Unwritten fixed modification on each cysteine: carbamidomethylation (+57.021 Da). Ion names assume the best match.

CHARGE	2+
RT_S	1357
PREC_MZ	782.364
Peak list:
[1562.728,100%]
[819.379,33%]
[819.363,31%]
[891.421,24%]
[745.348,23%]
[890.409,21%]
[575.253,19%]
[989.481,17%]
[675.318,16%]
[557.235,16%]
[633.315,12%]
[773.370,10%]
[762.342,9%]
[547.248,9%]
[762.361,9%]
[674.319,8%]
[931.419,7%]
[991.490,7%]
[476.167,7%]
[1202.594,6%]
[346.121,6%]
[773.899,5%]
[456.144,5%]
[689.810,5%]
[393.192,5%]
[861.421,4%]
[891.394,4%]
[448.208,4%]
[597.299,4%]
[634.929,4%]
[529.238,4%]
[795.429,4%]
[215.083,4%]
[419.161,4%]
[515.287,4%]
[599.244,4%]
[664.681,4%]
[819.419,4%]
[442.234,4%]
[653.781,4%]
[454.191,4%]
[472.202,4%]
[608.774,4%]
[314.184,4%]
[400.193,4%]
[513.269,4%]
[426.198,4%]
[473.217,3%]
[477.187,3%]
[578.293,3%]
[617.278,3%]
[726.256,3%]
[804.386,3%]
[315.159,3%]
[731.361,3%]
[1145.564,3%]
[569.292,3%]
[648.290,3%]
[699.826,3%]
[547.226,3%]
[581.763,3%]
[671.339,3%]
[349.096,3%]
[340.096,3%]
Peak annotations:
- y5, 633.315
- y6, 762.361
- y7, 819.379
- y8, 890.409
- y9, 989.481
- y11, 1145.564
- y12, 1202.594
- b4, 419.161
- b6, 575.253
- b7, 674.319
- b8, 745.348
- b10, 931.419
- b2-H2O, 215.083
- b6-H2O, 557.235
- precursor-H2O^2, 773.370
Hits: {"MTEGGVVAGEACVQR": "99%"}
Theoretical neutral mass: 1562.7181 Da
Matched intensity: 35%
Observed mass: 1562.713 Da
Order taken from the database: M1-E3, G5-V6, A11-R15

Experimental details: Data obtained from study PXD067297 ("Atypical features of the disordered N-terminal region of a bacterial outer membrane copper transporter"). This sample is of Caulobacter vibrioides NA1000 origin. The sample: strain: NA1000; medium: PYE. Proteins were proteolysed with trypsin. Source instrument: timsTOF Pro.